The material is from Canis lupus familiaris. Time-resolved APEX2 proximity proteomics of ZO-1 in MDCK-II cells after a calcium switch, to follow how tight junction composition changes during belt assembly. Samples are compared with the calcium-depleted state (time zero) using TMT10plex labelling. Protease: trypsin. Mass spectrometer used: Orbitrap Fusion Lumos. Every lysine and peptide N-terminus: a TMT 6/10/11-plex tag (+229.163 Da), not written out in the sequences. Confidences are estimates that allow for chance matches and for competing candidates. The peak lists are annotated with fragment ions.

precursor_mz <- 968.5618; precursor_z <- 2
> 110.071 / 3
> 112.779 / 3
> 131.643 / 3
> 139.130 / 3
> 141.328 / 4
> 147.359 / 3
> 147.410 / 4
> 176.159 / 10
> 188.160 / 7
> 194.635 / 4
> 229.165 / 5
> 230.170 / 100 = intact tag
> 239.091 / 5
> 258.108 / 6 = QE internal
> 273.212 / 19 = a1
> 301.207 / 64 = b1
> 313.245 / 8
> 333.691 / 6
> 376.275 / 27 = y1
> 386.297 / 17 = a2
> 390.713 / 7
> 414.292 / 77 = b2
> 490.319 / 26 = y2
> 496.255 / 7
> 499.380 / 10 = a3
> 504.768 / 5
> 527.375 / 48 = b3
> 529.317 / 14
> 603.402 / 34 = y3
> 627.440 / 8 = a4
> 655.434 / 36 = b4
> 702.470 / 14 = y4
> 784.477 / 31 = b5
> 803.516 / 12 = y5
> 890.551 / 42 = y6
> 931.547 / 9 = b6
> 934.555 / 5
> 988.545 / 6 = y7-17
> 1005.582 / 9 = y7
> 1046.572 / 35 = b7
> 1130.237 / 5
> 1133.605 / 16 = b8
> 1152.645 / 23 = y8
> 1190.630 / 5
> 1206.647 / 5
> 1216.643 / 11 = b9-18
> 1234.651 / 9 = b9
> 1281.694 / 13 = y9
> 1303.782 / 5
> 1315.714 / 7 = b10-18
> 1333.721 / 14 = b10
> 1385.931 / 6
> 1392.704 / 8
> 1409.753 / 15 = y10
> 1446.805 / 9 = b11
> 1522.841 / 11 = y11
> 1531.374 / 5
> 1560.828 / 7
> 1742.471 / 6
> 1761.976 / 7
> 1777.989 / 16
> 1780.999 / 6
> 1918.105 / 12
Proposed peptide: ALLQEFDSTVLNK [confident, 99%]
Elemental formula: C82[13C]8H148N18[15N]2O26 | Intensity explained: 79% | Backbone bonds with an ion: 12 of 12 | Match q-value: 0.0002 | Source protein: Kinesin-like protein (KIF23, A0A8C0YX46) | Location: 539-551 | Species: Canis lupus | Neutral mass: 1935.109 Da | Order taken from the database: none